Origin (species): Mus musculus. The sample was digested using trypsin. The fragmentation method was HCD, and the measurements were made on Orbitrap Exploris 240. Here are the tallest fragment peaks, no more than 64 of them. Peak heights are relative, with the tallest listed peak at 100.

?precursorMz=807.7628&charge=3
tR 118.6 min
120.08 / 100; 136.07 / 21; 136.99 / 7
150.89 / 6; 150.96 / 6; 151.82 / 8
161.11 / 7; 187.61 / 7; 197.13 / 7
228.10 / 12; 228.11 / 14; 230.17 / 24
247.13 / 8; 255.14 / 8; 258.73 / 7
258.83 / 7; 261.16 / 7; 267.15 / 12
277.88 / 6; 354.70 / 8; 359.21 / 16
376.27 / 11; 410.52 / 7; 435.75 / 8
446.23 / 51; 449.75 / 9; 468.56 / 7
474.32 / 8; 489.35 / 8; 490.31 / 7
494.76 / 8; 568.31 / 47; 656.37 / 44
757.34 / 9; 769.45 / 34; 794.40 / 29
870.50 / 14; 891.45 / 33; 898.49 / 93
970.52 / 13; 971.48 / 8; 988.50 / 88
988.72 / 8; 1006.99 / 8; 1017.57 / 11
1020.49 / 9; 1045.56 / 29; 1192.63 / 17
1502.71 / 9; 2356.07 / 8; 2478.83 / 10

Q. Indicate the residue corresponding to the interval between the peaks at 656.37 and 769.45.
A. The gap amounts to 113.08; the matching residue is leucine or isoleucine (L/I) at residue mass 113.08.

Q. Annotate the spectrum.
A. y6 (568.31), y8 +PE (794.40), y9 +P (891.45), y9++ (446.23), y10 +P (988.50), y10++ (494.76), b1 +[TMT6plex]-E (359.21), b4 +PSL (656.37), b5 +L (769.45), b6 +E (898.49), b7 +F (1045.56), b8 +F (1192.63), y2-NH3 (255.14), y10-NH3 (971.48), a6 (870.50), a7 (1017.57), int. FL (261.16), Imm-F (120.08), tag ion (230.17)

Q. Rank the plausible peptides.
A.
#1 [TMT6plex]-EPSLLEFFLQPPPEPGAAPR	0.99

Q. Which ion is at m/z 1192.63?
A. The peak at m/z 1192.63 is assigned to b8, which represents the first 8 residues (EPSLLEFF), charge 1+.